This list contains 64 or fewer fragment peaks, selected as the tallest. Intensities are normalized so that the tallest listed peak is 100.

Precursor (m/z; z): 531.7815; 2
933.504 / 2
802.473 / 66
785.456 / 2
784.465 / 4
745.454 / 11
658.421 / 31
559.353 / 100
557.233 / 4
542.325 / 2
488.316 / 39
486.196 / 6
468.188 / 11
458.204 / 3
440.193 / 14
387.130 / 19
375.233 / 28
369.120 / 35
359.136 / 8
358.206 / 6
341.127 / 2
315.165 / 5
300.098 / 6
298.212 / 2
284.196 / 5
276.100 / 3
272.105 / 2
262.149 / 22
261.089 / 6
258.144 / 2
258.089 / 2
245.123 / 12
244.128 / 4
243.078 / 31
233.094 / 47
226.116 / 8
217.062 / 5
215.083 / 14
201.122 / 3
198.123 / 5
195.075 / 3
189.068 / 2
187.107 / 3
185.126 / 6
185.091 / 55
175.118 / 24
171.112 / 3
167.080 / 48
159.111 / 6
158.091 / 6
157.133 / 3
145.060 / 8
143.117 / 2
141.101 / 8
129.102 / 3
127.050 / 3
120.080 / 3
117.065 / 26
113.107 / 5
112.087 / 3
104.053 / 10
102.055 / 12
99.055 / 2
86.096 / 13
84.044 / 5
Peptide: EMGSVALLSR (prob. 99%)
Modified residues: none; Molecular formula: C44H79N13O15S; Calculated mass: 1061.5539 Da; Cleavages seen: 9 of 9; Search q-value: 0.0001; From protein: RNA polymerase sigma factor SigA (rpoD, A0A0K2G9K6); Observed mass: 1061.548 Da
Ion assignments: 84.044 is E-H2O immonium, 86.096 is L/I immonium, 102.055 is a1, 104.053 is M immonium, 112.087 is R-NH3 immonium, 117.065 is internal GS-CO, 127.050 is internal GS-H2O, 143.117 is internal VA-CO, 145.060 is internal GS, 157.133 is internal AL-CO, 158.091 is y1-NH3, 159.111 is internal SV-CO, 171.112 is internal VA, 175.118 is y1, 185.126 is internal AL, 187.107 is internal SV, 189.068 is internal MG, 201.122 is internal LS, 226.116 is internal GSV-H2O, 233.094 is a2, 243.078 is b2-H2O, 244.128 is internal GSV, 245.123 is y2-NH3, 258.089 is internal MGS-H2O, 258.144 is internal SVA, 261.089 is b2, 262.149 is y2, 276.100 is internal MGS, 284.196 is internal VAL, 298.212 is internal ALL, 300.098 is b3-H2O, 315.165 is internal GSVA, 358.206 is y3-NH3, 375.233 is y3, 387.130 is b4-H2O, 486.196 is b5-H2O, 488.316 is y4, 542.325 is y5-NH3, 557.233 is b6-H2O, 559.353 is y5, 658.421 is y6, 745.454 is y7, 784.465 is y8-H2O, 802.473 is y8, 933.504 is y9

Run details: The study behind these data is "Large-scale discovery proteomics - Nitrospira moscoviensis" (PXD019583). Organism of origin: Nitrospira moscoviensis. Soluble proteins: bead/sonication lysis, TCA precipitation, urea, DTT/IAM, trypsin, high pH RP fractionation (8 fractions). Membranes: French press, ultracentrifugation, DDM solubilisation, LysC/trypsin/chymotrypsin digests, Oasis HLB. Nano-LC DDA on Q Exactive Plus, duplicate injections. Peptides were generated by digestion with trypsin.